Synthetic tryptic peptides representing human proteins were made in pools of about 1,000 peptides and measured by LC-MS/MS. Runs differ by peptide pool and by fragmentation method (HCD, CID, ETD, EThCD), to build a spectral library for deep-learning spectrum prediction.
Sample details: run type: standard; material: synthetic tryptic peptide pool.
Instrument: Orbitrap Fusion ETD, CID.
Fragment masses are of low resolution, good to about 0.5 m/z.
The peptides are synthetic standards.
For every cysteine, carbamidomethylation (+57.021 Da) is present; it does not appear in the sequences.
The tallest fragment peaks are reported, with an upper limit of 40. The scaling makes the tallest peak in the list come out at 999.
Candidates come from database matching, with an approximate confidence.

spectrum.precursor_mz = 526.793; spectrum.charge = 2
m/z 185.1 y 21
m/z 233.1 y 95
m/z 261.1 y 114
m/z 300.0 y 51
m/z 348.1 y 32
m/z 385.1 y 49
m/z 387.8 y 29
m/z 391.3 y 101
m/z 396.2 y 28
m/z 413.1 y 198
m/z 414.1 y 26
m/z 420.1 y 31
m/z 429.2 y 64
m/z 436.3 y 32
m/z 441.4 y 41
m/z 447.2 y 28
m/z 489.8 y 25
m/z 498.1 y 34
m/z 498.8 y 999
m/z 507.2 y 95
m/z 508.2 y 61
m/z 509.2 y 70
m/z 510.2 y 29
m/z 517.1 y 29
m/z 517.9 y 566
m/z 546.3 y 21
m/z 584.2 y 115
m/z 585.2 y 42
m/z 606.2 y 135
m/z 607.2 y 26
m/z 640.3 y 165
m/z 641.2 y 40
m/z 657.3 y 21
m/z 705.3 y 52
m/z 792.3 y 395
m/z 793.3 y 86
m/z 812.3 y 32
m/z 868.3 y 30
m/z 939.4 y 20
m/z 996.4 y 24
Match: IFSVVSCLK
P(correct): 0.99
Formula: C48H81N11O13S; Theoretical neutral mass: 1051.5736 Da; Bond coverage: 7 of 8; Neutral mass: 1051.571 Da; Specificity: one end was not made by the enzyme
Peak identities:
mz,ion
420.1,y_3
507.2,y_4
606.2,y_5
705.3,y_6
792.3,y_7
939.4,y_8
261.1,b_2
348.1,b_3
447.2,b_4
546.3,b_5
793.3,b_7
429.2,b_4-H2O
233.1,a_2
517.9,parent-H2O²⁺
607.2,y_5 13C